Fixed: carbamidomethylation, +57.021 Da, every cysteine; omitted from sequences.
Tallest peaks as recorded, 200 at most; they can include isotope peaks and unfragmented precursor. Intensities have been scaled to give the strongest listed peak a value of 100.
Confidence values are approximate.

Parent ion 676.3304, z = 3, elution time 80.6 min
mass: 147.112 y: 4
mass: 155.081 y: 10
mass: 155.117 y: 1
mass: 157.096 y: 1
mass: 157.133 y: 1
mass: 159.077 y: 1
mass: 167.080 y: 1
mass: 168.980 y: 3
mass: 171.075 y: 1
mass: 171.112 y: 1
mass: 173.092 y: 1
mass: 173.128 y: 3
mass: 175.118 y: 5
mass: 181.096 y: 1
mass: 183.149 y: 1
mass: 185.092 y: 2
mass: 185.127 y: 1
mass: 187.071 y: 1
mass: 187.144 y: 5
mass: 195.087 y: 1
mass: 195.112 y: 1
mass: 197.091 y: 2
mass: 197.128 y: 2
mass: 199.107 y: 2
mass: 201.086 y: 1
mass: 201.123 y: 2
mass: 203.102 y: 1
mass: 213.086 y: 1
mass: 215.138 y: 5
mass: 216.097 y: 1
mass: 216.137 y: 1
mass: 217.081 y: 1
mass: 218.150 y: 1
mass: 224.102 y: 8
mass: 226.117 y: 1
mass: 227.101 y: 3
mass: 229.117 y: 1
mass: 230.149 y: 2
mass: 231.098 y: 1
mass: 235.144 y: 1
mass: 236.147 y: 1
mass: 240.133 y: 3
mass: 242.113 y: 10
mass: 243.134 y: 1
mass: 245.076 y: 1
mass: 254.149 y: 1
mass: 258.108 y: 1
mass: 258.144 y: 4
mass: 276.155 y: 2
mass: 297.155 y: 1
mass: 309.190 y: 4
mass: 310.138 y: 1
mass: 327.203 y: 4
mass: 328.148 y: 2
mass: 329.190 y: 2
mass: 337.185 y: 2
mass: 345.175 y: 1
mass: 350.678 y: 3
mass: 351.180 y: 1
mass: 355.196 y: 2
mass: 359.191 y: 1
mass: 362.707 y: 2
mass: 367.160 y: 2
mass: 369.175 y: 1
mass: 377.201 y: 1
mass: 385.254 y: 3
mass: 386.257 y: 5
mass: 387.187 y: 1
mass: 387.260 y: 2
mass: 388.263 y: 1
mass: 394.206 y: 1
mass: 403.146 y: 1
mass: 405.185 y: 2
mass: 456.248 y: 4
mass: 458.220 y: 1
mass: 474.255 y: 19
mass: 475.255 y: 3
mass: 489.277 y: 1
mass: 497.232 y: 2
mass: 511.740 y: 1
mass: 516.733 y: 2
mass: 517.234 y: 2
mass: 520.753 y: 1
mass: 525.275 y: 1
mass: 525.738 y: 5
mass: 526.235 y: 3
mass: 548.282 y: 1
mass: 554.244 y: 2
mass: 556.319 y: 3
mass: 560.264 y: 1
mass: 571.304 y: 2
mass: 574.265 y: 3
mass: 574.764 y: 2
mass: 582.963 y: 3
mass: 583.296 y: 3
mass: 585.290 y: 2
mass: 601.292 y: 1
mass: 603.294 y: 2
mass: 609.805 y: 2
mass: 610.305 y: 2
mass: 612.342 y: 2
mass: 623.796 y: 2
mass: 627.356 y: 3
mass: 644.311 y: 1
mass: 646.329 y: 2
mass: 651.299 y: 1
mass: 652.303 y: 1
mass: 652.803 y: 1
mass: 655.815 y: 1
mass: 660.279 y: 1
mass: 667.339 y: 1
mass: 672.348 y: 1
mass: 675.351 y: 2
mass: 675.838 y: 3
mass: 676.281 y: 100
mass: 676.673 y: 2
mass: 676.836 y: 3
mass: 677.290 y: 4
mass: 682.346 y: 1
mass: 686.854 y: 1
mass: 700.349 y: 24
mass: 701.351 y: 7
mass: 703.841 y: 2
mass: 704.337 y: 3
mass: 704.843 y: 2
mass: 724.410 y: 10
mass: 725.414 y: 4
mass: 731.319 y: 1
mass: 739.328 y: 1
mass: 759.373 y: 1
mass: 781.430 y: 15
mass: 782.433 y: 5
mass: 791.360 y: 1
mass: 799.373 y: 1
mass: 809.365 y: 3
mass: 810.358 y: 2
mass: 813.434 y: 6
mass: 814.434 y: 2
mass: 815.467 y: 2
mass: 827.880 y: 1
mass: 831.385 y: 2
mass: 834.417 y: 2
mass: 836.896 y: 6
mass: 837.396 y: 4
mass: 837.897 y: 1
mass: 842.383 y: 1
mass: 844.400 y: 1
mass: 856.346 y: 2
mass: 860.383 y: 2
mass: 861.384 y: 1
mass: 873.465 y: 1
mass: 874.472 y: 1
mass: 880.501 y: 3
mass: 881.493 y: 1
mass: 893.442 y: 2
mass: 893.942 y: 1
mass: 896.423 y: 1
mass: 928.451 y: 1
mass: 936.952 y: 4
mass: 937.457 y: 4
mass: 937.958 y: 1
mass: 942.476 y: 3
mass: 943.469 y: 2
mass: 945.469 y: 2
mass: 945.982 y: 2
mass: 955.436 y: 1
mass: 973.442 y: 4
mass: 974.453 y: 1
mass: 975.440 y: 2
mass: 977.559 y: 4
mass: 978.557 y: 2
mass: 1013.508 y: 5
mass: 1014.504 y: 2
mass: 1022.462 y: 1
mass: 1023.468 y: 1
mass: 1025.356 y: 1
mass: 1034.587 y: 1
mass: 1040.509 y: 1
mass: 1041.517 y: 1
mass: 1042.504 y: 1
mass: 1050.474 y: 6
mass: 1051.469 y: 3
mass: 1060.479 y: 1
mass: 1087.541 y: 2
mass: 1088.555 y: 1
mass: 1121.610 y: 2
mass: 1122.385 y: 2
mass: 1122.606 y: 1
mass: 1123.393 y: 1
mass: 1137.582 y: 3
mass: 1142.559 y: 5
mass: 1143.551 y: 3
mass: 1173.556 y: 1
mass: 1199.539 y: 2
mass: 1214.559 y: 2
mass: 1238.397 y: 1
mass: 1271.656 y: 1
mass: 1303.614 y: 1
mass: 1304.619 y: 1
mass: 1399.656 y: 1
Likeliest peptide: GPSLGEDTKEAELPEPTEK
Confidence: near certain
Modifications: none; Molecular formula: C86H139N21O35; Theoretical neutral mass: 2025.9742 Da; Error: -2.4 ppm
Peak assignments: y(6)+ at 700.349, y(4)+ at 474.255, b(2)+ at 155.081, b(3)+ at 242.113, b(3)-H2O+ at 224.102, y(6)+ iso1 at 701.351, y(7)+ at 813.434, y(15)++ at 836.896, y(10)+ at 1142.559, y(9)+ at 1013.508, EL-CO internal at 215.138, y(15)++ iso1 at 837.396, y(2)-H2O+ at 258.144, y(17)++ at 936.952, a(4)+ at 327.203, y(17)++ iso1 at 937.457, y(4)-H2O+ at 456.248, y(1)+ at 147.112, y(8)+ at 942.476, y(4)+ iso1 at 475.255, y(6)++ at 350.678, SL-CO internal at 173.128, b(14)-NH3++ at 704.337, PE internal at 227.101, y(9)+ iso1 at 1014.504, y(2)+ at 276.155, b(12)+ at 1214.559, PT internal at 199.107, y(7)+ iso1 at 814.434, PS internal at 185.092, SL internal at 201.123, b(4)-H2O+ at 337.185, y(16)++ at 893.442, b(14)-NH3++ iso1 at 704.843, y(5)-H2O+ at 585.290, b(14)-H2O++ at 703.841, y(5)+ at 603.294, PEPTE internal at 554.244, TK internal at 230.149, EPT internal at 328.148, b(4)+ at 355.196, EPT-H2O internal at 310.138, PS-CO internal at 157.096, GEDT internal at 403.146, TE-H2O internal at 213.086, y(16)++ iso1 at 893.942, PS-H2O internal at 167.080, DT internal at 217.081, EA internal at 201.086, GE internal at 187.071, LG internal at 171.112, TE internal at 231.098, EL internal at 243.134, GE-CO internal at 159.077, y(6)++ iso1 at 351.180, KEAE internal at 458.220, TE-CO internal at 203.102, y(17)++ iso2 at 937.958, DTK internal at 345.175, SLGE internal at 387.187, y(15)++ iso2 at 837.897, PT-H2O internal at 181.096, y(3)-H2O+ at 359.191, y(14)-H2O++ at 799.373, y(3)+ at 377.201, ED internal at 245.076, y(4)-NH3++ at 229.117, EA-CO internal at 173.092, b(5)-H2O+ at 394.206, b(8)-H2O+ at 739.328

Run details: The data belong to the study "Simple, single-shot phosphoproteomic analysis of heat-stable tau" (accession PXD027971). Organisms in this study: Macaca mulatta and Rattus norvegicus. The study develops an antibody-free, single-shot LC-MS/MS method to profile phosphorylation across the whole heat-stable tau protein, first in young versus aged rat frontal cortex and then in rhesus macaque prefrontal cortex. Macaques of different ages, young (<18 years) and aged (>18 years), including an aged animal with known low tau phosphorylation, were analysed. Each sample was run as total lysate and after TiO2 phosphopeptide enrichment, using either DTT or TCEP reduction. The sample: material: dorsolateral prefrontal cortex; time: 28.6 years of age; age group: aged; extract: heat-stable fraction, total lysate (unenriched). Protease: trypsin. Source instrument: Q Exactive.